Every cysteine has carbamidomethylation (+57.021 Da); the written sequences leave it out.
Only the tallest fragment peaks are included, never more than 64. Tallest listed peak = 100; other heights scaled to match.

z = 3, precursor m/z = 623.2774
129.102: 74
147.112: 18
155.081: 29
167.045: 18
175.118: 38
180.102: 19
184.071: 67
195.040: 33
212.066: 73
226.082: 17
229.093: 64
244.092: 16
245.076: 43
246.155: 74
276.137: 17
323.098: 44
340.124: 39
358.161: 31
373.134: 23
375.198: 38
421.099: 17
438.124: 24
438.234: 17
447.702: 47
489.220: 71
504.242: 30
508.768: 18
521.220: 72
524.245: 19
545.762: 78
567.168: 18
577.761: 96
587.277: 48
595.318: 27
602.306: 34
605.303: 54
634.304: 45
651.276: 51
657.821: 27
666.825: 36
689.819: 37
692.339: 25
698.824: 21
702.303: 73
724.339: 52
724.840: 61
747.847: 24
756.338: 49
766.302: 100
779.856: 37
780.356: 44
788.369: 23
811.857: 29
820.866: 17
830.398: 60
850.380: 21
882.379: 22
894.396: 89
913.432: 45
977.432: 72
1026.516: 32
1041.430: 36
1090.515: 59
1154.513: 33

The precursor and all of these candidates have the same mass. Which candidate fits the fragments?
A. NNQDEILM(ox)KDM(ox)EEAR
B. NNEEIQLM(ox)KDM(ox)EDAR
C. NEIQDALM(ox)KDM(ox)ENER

Pick A, NNQDEILM(ox)KDM(ox)EEAR. Looking at matched b and y ions, we get 16 for A, 5 for B and 3 for C.

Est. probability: 0.99
Matched peaks:
ion	m/z
y1	175.118
b2-NH3	212.066
b2	229.093
internal-QD	244.092
internal-DE	245.076
y2	246.155
internal-M(ox)K	276.137
b3-NH3	340.124
internal-DEI	358.161
internal-QDE	373.134
y3	375.198
y7^2	447.702
y8-CH4SO^2	489.220
y4	504.242
y8^2	521.220
y9-CH4SO^2	545.762
y9^2	577.761
y5-CH4SO	587.277
y10-CH4SO^2	602.306
y10^2	634.304
y5	651.276
y11-CH4SO^2	666.825
y11-H2O^2	689.819
y11^2	698.824
y6-CH4SO	702.303
y12-CH4SO^2	724.339
y12-CH4SO^2 13C	724.840
y12^2	756.338
y6	766.302
y7-CH4SO	830.398
y7	894.396
y8-CH4SO	977.432
y8	1041.430
y9-CH4SO	1090.515
y9	1154.513